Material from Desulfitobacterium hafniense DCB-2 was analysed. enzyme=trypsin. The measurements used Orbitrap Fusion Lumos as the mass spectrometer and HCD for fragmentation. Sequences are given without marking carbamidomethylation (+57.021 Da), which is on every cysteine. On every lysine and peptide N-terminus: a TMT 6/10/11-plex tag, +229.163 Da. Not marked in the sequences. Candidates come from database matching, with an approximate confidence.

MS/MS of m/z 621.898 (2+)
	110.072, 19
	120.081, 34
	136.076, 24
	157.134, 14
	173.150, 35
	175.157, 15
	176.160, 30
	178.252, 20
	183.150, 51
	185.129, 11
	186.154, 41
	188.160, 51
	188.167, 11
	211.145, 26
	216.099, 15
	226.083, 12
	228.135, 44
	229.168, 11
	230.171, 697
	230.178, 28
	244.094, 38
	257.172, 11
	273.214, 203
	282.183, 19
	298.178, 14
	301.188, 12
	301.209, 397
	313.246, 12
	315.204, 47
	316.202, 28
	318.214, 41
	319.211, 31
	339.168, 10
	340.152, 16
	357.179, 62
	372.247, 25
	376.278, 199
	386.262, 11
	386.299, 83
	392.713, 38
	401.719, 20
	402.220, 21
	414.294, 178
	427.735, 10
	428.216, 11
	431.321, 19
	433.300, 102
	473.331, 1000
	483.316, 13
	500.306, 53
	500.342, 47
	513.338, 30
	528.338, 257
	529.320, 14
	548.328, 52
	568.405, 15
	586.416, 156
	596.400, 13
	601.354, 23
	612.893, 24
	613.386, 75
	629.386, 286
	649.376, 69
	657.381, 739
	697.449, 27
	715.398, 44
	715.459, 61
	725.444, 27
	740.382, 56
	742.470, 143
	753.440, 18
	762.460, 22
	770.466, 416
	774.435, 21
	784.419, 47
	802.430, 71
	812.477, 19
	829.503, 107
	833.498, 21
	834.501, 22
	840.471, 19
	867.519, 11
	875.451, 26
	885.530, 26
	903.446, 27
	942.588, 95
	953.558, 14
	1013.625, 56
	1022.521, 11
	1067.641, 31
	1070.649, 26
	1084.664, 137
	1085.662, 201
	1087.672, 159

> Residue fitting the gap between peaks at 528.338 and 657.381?
The step is 129.043; glutamate (E) has residue mass 129.043 and matches it.

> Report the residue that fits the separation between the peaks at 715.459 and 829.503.
Subtraction gives 114.044, which matches the residue mass of asparagine (N) (114.043).

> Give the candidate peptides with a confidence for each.
ALNELPK
P(correct): 99%

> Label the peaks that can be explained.
183.150 internal-LP-CO; 211.145 internal-LP; 216.099 internal-NE-CO; 226.083 internal-NE-H2O; 228.135 internal-LN; 230.171 tag ion; 244.094 internal-NE; 273.214 a1; 301.209 b1; 339.168 internal-LNE-H2O; 357.179 internal-LNE; 376.278 y1; 386.299 a2; 414.294 b2; 473.331 y2; 500.342 a3; 528.338 b3; 568.405 y3-H2O; 586.416 y3; 612.893 prec-H2O^2; 613.386 prec-NH3^2; 629.386 a4; 657.381 b4; 697.449 y4-H2O; 715.459 y4; 742.470 a5; 753.440 b5-NH3; 770.466 b5; 812.477 y5-NH3; 829.503 y5; 867.519 b6; 942.588 y6

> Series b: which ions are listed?
b1, b2, b3, b4, b5 and b6.

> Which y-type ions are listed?
y1, y2, y3, y4, y5 and y6.

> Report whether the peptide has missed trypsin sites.
No.

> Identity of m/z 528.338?
The peak at m/z 528.338 is the ion b3, which here means the first 3 residues (ALN), charge 1+.